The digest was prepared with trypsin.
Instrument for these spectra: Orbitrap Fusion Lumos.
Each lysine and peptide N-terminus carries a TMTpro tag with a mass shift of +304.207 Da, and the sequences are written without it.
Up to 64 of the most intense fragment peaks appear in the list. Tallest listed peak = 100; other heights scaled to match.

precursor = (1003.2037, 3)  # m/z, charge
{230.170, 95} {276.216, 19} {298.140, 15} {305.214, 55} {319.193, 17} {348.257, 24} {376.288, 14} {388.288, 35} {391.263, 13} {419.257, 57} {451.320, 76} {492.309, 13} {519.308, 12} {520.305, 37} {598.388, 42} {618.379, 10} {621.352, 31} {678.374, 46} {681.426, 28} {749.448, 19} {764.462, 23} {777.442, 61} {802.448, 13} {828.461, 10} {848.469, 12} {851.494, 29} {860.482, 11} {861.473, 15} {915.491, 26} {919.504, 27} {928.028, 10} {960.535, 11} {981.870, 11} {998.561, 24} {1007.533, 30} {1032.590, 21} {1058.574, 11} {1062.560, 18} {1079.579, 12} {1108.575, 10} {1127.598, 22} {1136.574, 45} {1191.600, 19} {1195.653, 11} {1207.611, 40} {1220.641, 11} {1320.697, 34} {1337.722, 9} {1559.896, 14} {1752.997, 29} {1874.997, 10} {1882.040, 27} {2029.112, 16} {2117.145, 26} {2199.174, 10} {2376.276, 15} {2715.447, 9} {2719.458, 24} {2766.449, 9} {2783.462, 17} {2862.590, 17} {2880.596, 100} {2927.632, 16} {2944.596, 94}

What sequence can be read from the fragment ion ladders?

Neutral mass 3006.589 Da (precursor m/z 1003.2037, 3+).

b-ion series, N-terminus onward, starting at 1.007 (a proton):
b1 419.257: +418.250 = N with the terminal +304.21
b2 520.305: +101.048 = T
b3 621.352: +101.047 = T
b4 678.374: +57.022 = G
b5 777.442: +99.068 = V
b7 1007.533: +230.091 = maybe E + T, or M + V; order not shown
b8 1136.574: +129.041 = E
b9 1207.611: +71.037 = A
b10 1320.697: +113.086 = L/I
b11 1752.997: +432.300 = K(+304.21)
b12 1882.040: +129.043 = E
b13 2029.112: +147.072 = F
How far from the last b ion to MH+ minus water? 960.47 = a stretch that the mass alone does not identify

What the steps support is NTTGV[230.091]EALKEF[960.47]; they leave the rest open. Read L as L or I.

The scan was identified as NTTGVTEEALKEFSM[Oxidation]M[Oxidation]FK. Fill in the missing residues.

TE accounts for the 230.091 gap (calc. 230.090).
SM[Oxidation]M[Oxidation]FK[TMTpro] accounts for the 960.47 gap (calc. 960.473).
Total: 3006.586 Da calculated, 3006.589 Da from the precursor.

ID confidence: almost certain, 99%
Peak annotations:
451.320 y1 +K
598.388 y2 +F
419.257 b1 +N
520.305 b2 +T
621.352 b3 +T
678.374 b4 +G
777.442 b5 +V
1007.533 b7 +TE
1136.574 b8 +E
1207.611 b9 +A
1320.697 b10 +L
1752.997 b11 +K
1882.040 b12 +E
2029.112 b13 +F
1058.574 b14 2+ +S
681.426 y3-CH4SO
828.461 y4-CH4SO
915.491 y5-CH4SO
1062.560 y6-CH4SO
1191.600 y7-CH4SO
860.482 b6-H2O
2199.174 b15-CH4SO
391.263 a1
492.309 a2
749.448 a5
1108.575 a8
981.870 precursor-CH4SO 3+
305.214 whole tag